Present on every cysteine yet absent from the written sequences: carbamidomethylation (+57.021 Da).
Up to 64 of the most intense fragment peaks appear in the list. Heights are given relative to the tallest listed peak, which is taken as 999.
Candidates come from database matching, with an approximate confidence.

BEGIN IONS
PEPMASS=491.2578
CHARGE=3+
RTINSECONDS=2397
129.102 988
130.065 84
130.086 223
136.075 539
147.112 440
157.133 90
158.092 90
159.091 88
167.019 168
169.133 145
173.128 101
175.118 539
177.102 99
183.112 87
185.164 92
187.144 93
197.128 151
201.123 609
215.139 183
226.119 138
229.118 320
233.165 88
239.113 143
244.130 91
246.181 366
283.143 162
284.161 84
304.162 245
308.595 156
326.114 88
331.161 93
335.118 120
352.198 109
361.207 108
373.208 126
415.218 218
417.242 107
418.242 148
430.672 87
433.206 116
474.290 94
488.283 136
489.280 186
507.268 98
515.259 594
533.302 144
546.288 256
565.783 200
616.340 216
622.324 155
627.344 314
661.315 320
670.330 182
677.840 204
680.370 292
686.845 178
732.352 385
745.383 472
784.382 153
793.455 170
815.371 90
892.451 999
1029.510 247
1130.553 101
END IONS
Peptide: VELTHFEQAIER
Conf.: very strong, 99%
Other contenders: none in contention
Elemental formula: C65H102N18O21; Calculated monoisotopic mass: 1470.7467 Da; Precursor error: +3.3 ppm; Share of listed intensity explained: 41%; Bonds covered: 11 of 11; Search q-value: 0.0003
Fragment matches: y7 (892.451) | a2 (201.123) | y8^2 (515.259) | y1 (175.118) | y6 (745.383) | b2 (229.118) | y8 (1029.510) | y2 (304.162) | y10^3 (415.218) | y5 (616.340) | y11-H2O^2 (677.840) | y9^2 (565.783) | y11^2 (686.845) | y10^2 (622.324) | y4 (488.283) | internal LTH (352.198) | y3 (417.242) | y9 (1130.553) | y1-NH3 (158.092)

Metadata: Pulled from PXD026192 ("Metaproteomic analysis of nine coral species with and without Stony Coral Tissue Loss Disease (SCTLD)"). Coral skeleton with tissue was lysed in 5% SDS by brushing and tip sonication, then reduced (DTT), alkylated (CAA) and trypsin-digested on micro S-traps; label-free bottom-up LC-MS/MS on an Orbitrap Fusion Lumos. Experimental condition: organism: Dichocoenia stokesii; material: coral nubbin (tissue with skeleton). For digestion, trypsin was used. Measurements were performed with Orbitrap Fusion Lumos as the instrument.